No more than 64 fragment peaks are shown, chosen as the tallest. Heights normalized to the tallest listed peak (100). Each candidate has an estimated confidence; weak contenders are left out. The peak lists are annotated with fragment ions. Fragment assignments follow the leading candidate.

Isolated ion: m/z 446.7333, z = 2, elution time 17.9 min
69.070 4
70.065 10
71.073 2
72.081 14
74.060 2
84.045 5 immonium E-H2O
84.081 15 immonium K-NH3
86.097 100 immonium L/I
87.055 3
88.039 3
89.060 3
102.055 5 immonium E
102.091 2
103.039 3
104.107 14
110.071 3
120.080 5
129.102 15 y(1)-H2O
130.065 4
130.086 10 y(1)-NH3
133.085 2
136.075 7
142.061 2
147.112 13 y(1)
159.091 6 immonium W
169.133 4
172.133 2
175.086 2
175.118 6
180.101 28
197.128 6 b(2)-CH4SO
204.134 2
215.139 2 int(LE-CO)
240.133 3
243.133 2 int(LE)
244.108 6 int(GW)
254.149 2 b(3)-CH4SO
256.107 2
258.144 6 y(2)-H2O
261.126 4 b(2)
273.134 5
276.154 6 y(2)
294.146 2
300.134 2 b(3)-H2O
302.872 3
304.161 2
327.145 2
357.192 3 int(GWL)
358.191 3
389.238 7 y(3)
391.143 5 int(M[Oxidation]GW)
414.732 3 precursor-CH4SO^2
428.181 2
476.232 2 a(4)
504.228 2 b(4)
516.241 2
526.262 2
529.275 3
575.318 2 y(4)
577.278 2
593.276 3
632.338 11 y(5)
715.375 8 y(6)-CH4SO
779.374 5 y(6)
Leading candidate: IM[Oxidation]GWLEK
Confidence in the match: almost certain
Competing matches: none
Chemical formula: C41H65N9O11S
Calculated monoisotopic mass: 891.4524 Da
Mass error: -0.4 ppm
Matched intensity: 61%
Termini: one end was not made by the enzyme

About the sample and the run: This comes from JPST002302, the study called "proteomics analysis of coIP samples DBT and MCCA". Taxon: Mus musculus. The sample: genotype: wild type; treatment: anti-MCCA antibody pull-down. The digesting enzyme was trypsin. Mass spectrometer: Q Exactive. Fragmentation method: HCD.